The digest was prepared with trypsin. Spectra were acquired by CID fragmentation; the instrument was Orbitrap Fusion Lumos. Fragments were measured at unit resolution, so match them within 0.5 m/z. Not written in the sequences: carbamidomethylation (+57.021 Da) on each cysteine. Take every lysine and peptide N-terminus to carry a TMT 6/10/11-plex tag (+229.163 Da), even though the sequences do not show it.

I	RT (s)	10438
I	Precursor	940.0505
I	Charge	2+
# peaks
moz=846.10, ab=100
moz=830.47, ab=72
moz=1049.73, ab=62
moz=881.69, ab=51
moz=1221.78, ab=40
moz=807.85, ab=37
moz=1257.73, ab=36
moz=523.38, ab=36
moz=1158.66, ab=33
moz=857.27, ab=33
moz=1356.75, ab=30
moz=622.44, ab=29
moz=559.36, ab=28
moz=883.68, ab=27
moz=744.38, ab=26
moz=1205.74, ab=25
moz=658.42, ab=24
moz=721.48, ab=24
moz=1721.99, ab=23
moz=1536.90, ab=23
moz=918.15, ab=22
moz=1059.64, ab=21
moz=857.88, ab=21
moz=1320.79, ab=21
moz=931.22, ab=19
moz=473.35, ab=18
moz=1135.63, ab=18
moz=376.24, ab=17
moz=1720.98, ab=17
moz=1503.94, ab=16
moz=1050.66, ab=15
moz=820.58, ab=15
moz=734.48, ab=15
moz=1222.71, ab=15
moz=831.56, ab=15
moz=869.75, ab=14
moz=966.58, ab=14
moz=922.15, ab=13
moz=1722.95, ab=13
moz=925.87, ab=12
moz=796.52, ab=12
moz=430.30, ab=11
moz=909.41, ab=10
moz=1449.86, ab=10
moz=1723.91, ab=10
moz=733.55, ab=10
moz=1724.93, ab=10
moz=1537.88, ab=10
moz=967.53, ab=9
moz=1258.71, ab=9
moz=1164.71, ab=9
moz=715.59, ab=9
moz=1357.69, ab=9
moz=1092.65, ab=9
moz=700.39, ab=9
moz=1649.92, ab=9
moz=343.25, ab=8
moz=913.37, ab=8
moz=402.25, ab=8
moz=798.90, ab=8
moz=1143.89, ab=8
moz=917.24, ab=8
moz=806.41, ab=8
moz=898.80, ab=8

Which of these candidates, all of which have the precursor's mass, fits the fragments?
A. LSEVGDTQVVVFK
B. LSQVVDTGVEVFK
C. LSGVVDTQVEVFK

A - LSEVGDTQVVVFK. The number of matched b and y ions is 23 for A, 11 for B and 10 for C.

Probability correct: 0.99
Fragment matches:
343.25	b1
376.24	y1
402.25	a2
430.30	b2
523.38	y2
559.36	b3
622.44	y3
658.42	b4
715.59	b5
721.48	y4
820.58	y5
830.47	b6
831.56	b6 M+1
931.22	parent-H2O^2+
1049.73	y7
1050.66	y7 M+1
1059.64	b8
1158.66	b9
1164.71	y8
1221.78	y9
1222.71	y9 M+1
1257.73	b10
1258.71	b10 M+1
1320.79	y10
1356.75	b11
1357.69	b11 M+1
1449.86	y11
1503.94	b12
1536.90	y12
1537.88	y12 M+1